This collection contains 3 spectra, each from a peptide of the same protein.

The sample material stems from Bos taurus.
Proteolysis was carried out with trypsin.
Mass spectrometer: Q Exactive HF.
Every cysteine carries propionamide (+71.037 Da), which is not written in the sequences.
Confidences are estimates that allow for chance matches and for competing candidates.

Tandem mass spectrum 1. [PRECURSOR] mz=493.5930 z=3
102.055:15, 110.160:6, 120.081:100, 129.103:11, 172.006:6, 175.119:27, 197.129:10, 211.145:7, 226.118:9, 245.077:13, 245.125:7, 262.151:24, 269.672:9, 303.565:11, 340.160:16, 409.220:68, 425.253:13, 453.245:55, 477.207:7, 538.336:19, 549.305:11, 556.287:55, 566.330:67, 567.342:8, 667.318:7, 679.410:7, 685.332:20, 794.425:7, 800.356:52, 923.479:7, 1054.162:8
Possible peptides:
1) IPQNIIDEFFSR (confidence 99%)
Marked peaks:
102.055:15 Imm-E, 110.160:6 unknown, 120.081:100 Imm-F, 129.103:11 unknown, 172.006:6 unknown, 175.119:27 y1, 197.129:10 unknown, 211.145:7 b2, 226.118:9 internal-PQ, 245.077:13 internal-DE, 245.125:7 y2-17, 262.151:24 y2, 269.672:9 unknown, 303.565:11 unknown, 340.160:16 internal-PQN, 409.220:68 y3, 425.253:13 a4, 453.245:55 b4, 477.207:7 unknown, 538.336:19 a5, 549.305:11 b5-17, 556.287:55 y4, 566.330:67 b5, 567.342:8 unknown, 667.318:7 y5-18, 679.410:7 b6, 685.332:20 y5, 794.425:7 unknown, 800.356:52 y6, 923.479:7 b8, 1054.162:8 unknown

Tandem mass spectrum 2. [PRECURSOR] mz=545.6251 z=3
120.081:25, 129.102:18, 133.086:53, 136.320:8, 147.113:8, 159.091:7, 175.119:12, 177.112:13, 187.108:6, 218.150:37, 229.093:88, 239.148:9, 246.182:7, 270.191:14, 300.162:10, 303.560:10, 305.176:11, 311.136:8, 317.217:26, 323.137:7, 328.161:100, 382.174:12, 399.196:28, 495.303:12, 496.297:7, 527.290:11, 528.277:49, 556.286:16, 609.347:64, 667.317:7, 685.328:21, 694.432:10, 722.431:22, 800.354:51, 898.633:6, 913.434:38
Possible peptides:
1) RIPQNIIDEFFSR (confidence 99%)
Marked peaks:
120.081:25 Imm-F, 129.102:18 unknown, 133.086:53 unknown, 136.320:8 unknown, 147.113:8 unknown, 159.091:7 unknown, 175.119:12 y1, 177.112:13 unknown, 187.108:6 unknown, 218.150:37 unknown, 229.093:88 unknown, 239.148:9 b4-18^2+, 246.182:7 unknown, 270.191:14 b2, 300.162:10 unknown, 303.560:10 unknown, 305.176:11 b5^2+, 311.136:8 unknown, 317.217:26 unknown, 323.137:7 unknown, 328.161:100 unknown, 382.174:12 internal-FFS, 399.196:28 unknown, 495.303:12 b4, 496.297:7 unknown, 527.290:11 unknown, 528.277:49 unknown, 556.286:16 y4, 609.347:64 b5, 667.317:7 y5-18, 685.328:21 y5, 694.432:10 a6, 722.431:22 b6, 800.354:51 y6, 898.633:6 unknown, 913.434:38 y7

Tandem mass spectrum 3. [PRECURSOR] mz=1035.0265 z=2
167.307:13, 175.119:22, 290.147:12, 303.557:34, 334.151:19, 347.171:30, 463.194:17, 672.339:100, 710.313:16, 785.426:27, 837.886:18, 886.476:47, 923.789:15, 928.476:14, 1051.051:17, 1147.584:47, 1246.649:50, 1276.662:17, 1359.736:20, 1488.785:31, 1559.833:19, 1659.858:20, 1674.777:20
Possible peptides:
1) FAQYAEIVNFTLPNGTQR (confidence 99%)
Marked peaks:
167.307:13 unknown, 175.119:22 y1, 290.147:12 unknown, 303.557:34 unknown, 334.151:19 unknown, 347.171:30 b3, 463.194:17 unknown, 672.339:100 y6, 710.313:16 b6, 785.426:27 y7, 837.886:18 unknown, 886.476:47 y8, 923.789:15 unknown, 928.476:14 unknown, 1051.051:17 unknown, 1147.584:47 y10, 1246.649:50 y11, 1276.662:17 unknown, 1359.736:20 y12, 1488.785:31 y13, 1559.833:19 unknown, 1659.858:20 unknown, 1674.777:20 unknown

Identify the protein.
V-type proton ATPase subunit B, kidney isoform (ATP6V1B1, P31407).

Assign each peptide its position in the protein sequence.
FAQYAEIVNFTLPNGTQR (59-76), RIPQNIIDEFFSR (488-500), IPQNIIDEFFSR (489-500).

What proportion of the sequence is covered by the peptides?
Of 513 residues, they cover 31 (6%).